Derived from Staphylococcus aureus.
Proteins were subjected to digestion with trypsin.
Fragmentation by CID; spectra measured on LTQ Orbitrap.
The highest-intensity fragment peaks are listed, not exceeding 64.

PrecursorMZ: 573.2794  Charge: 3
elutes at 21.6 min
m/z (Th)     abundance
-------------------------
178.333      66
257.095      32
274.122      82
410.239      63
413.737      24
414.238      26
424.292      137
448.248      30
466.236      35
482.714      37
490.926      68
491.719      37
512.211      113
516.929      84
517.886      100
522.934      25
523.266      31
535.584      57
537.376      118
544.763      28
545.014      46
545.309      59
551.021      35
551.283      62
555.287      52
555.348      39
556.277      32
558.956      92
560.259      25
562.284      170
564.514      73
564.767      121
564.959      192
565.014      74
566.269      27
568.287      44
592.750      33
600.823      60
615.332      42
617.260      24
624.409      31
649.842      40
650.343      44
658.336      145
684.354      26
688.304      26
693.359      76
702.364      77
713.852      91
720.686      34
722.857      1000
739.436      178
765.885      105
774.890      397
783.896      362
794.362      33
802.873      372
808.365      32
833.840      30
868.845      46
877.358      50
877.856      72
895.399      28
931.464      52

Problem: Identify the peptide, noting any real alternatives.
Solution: LC[+57.0215]EDVAVYNHQIEK
Est. probability: 99%
Other contenders: none

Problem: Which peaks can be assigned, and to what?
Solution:
  722.857 y12^2+
  802.873 y13^2+
  658.336 y11^2+
  713.852 y12-H2O^2+
  274.122 b2
  551.283 y9^2+
  600.823 y10^2+
  535.584 y13^3+
  931.464 y7
  466.236 y7^2+
  794.362 y13-NH3^2+
  688.304 b6
  617.260 b5